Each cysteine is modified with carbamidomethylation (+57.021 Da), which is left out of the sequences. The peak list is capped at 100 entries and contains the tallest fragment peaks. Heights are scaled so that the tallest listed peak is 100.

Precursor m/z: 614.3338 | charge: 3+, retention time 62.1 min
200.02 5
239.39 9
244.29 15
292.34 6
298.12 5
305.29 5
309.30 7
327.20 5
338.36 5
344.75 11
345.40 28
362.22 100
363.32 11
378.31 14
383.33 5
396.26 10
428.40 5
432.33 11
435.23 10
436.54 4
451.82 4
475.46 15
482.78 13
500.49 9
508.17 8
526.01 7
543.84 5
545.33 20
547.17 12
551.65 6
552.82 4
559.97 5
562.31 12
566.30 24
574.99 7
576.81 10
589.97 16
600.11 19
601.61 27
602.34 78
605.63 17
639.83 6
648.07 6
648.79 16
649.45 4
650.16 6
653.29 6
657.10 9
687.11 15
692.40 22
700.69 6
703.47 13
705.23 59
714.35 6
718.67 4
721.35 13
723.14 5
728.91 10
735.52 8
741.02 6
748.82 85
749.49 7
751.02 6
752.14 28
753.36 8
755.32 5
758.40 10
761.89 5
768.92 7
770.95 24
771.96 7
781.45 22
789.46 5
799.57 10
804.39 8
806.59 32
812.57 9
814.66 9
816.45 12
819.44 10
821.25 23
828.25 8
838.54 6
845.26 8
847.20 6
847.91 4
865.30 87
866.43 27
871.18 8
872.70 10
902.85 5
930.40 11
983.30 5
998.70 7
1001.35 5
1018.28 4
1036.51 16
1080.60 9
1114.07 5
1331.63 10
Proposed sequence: [Carbamyl]-GEALDLLHGSLFLSTPK
Estimated probability: 0.70
Neutral mass: 1839.980 Da
Assigned peaks: y2 = 244.29, y3-H2O = 327.20, b4-H2O = 396.26, y4 = 432.33, y9 2+ or b9 2+ = 475.46, y10 2+ = 543.84, y5 = 545.33, b11-H2O 2+ = 566.30, b12-H2O 2+ = 639.83, b12 2+ = 648.79, y12 2+ = 657.10, y6 = 692.40, b13 2+ = 705.23, y13 2+ = 714.35, b14 2+ = 748.82, b7 = 755.32, y14 2+ = 770.95, b15 2+ = 799.57, y15 2+ = 806.59, b16 2+ = 847.91, y16 2+ = 871.18, b10 = 1036.51

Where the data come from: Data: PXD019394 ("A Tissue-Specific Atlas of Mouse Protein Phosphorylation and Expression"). Sample source (organism): Mus musculus. Part of a tissue atlas of mouse protein expression and phosphorylation across nine tissues. These runs hold brain protein expression profiled by GeLC-MS, with 12 gel slices, and testis phosphoproteome profiled by SCX fractionation and IMAC enrichment, with 12 fractions each injected twice. Recorded for this sample: run type: fraction series; material: testis; extract: phosphopeptides, SCX-IMAC enrichment; fraction: 6. The peptides come from proteins digested with trypsin. MS2 spectra: CID, acquired on LTQ Orbitrap. Fragments were measured at unit resolution, so match them within 0.5 m/z.